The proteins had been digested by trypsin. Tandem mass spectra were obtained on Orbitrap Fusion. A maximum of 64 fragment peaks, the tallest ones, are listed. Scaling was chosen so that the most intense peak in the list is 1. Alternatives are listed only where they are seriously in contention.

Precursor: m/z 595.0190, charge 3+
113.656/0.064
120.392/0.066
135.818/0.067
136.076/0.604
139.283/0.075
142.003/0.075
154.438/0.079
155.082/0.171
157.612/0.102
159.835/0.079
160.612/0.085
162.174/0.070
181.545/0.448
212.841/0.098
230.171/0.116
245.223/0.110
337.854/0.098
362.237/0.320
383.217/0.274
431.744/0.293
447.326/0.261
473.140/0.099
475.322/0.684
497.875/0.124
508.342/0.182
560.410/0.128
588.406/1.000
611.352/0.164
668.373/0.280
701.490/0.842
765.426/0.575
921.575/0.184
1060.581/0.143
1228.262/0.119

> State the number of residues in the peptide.
The peptide has 12 residues.

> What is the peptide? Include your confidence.
[TMTpro]-GILLYGPPGCGK[TMTpro]
Certainty: secure
Alternative assignments: none

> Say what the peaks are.
b3+ (588.406) | b4+ (701.490) | b2+ (475.322) | immonium Y (136.076) | y5+ (765.426) | b1+ (362.237) | y6++ (431.744) | y4+ (668.373) | y5++ (383.217) | a2+ (447.326) | b6+ (921.575) | y2+ (508.342) | int. GP (155.082) | y3+ (611.352) | a3+ (560.410)

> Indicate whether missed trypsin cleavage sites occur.
No.

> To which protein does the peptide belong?
Vesicle-fusing ATPase (Nsf, P46460), residues 255 to 266.